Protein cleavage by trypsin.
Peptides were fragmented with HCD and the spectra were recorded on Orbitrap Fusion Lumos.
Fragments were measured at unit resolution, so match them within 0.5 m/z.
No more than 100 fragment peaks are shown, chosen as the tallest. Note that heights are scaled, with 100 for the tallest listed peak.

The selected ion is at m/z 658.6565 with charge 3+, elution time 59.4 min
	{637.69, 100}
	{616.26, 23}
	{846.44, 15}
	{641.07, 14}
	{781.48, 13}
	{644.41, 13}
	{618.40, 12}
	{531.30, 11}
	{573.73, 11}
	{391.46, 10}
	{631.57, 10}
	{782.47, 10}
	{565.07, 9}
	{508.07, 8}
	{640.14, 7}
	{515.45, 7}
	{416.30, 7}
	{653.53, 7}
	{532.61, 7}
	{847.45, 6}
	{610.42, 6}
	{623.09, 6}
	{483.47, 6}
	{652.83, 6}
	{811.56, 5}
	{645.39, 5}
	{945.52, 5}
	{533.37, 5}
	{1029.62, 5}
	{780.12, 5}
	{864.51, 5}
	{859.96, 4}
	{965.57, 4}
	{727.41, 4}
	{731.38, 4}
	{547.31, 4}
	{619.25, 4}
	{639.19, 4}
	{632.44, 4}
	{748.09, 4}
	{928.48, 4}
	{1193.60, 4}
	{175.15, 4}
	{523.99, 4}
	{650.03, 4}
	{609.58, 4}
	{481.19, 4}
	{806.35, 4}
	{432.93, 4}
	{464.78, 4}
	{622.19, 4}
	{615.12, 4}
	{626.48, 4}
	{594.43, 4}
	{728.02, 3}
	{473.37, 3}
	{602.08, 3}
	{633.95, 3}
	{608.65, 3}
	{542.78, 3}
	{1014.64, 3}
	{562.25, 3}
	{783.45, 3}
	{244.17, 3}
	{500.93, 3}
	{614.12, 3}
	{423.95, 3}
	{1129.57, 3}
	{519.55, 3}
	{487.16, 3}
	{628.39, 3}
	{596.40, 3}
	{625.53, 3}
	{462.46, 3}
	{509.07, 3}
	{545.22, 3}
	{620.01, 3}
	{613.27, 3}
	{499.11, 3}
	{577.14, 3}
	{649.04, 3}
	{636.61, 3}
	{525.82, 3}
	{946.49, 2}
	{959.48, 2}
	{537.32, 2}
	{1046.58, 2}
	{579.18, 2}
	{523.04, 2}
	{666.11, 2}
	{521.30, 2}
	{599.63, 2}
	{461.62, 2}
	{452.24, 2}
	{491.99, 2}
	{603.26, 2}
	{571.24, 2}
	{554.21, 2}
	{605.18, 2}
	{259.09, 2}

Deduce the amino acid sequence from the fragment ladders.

Neutral mass 1972.948 Da (precursor m/z 658.6565, 3+).

Starting from water plus a proton (19.018), the y series reads from the C-terminus:
y1 175.15: +156.13 = R
y3 416.30: +241.15 = a gap that fits K/Q + L/I (order open)
y4 531.30: +115.00 = D
y5 644.41: +113.11 = L/I
y6 781.48: +137.07 = H
y8 1029.62: +248.14 = a gap that fits F + T, or M(+15.99) + T (order open)
Whole peptide (MH+) minus the last y ion: 944.33 = residues left unassigned

b series, N-terminal end first, starting from the mass of a proton (1.007):
b? 547.31: +546.30 = residues left unassigned
b? 618.40: +71.09 = A
b? 731.38: +112.98 = L/I
b? 846.44: +115.06 = D
b? 945.52: +99.08 = V
b? 1046.58: +101.06 = T
b? 1193.60: +147.02 = tentatively F, or M(+15.99)

These steps get as far as [546.30 Da]ALDVT[147.02 Da]HLD[241.15 Da]R, leaving the gaps open. Read L as L or I.

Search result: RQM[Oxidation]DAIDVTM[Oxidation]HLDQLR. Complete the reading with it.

546.30 = RQM[Oxidation]D (calculated 546.222)
147.02 = M[Oxidation] (calculated 147.035)
241.15 = QL (calculated 241.143)
Total: 1972.946 Da calculated, 1972.948 Da from the precursor.

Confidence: secure
Matched peaks: 175.15 y1, 391.46 y6^2, 416.30 y3, 531.30 y4, 547.31 b4, 565.07 y9^2, 618.40 b5, 619.25 b5 M+1, 644.41 y5, 645.39 y5 M+1, 731.38 b6, 781.48 y6, 846.44 b7, 847.45 b7 M+1, 945.52 b8, 946.49 b8 M+1, 1029.62 y8, 1046.58 b9, 1193.60 b10